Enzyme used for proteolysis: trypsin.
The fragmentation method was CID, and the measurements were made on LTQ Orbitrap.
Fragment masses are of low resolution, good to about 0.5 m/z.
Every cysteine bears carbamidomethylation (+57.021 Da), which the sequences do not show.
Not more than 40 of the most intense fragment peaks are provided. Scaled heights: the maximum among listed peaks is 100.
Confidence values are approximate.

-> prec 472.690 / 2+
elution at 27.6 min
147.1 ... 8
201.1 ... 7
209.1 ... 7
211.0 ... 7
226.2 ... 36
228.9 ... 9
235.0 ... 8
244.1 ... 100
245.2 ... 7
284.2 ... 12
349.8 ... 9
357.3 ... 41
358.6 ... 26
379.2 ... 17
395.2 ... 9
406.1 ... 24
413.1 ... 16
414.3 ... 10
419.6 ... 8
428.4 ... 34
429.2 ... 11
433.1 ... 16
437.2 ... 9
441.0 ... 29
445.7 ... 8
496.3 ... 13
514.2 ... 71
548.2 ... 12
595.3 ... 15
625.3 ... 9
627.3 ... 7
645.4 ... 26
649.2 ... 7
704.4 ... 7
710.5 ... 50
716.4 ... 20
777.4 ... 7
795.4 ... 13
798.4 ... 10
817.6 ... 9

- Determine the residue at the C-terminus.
  Methionine, symbol M.

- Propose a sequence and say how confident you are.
  SM(ox)DSETKM (prob. 99%)

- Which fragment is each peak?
  b2 235.0; y3 379.2; b4 437.2; b5-H2O 548.2; y5 595.3; b6-H2O 649.2; y6 710.5; b7-H2O 777.4; b7 795.4

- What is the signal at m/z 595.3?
  Peak at m/z 595.3, assigned y5: the last 5 residues (SETKM), charge 1+.